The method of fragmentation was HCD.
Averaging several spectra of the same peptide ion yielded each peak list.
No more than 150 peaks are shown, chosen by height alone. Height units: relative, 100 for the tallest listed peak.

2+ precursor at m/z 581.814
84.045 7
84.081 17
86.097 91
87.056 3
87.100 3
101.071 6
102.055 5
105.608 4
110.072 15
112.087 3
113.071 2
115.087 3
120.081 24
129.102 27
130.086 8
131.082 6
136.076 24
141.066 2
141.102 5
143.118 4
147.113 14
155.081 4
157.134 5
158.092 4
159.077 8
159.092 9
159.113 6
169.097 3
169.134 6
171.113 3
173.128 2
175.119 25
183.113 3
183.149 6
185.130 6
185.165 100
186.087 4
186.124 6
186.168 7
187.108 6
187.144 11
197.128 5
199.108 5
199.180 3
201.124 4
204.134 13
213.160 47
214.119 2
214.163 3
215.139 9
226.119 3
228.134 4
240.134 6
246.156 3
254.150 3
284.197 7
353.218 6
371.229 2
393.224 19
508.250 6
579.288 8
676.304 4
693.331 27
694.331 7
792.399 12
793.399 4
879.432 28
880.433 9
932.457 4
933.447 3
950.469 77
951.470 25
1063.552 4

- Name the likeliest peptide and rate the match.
  #1 VIASVNADFAR (high)

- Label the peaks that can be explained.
  - immonium L/I, 86.097
- immonium N, 87.056
- immonium L/I isotope, 87.100
- immonium R-NH3, 112.087
- immonium F, 120.081
- int. AS-CO, 131.082
- int. AS-H2O, 141.066
- int. IA-CO, 157.134
- y_1-NH3, 158.092
- int. AS, 159.077
- int. SV-CO, 159.113
- int. SV-H2O, 169.097
- y_1, 175.119
- int. IA, 185.130
- a_2, 185.165
- int. NA, 186.087
- int. VN-CO, 186.124
- a_2 isotope, 186.168
- int. SV, 187.108
- b_2, 213.160
- int. VN, 214.119
- b_2 isotope, 214.163
- y_2, 246.156
- b_3, 284.197
- b_4-H2O, 353.218
- b_4, 371.229
- y_3, 393.224
- y_4, 508.250
- y_5, 579.288
- y_6-NH3, 676.304
- y_6, 693.331
- y_6 isotope, 694.331
- y_7, 792.399
- y_7 isotope, 793.399
- y_8, 879.432
- y_8 isotope, 880.433
- y_9-H2O, 932.457
- y_9-NH3, 933.447
- y_9, 950.469
- y_9 isotope, 951.470
- y_10, 1063.552

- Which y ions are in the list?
  y1, y2, y3, y4, y5, y6, y7, y8, y9 and y10.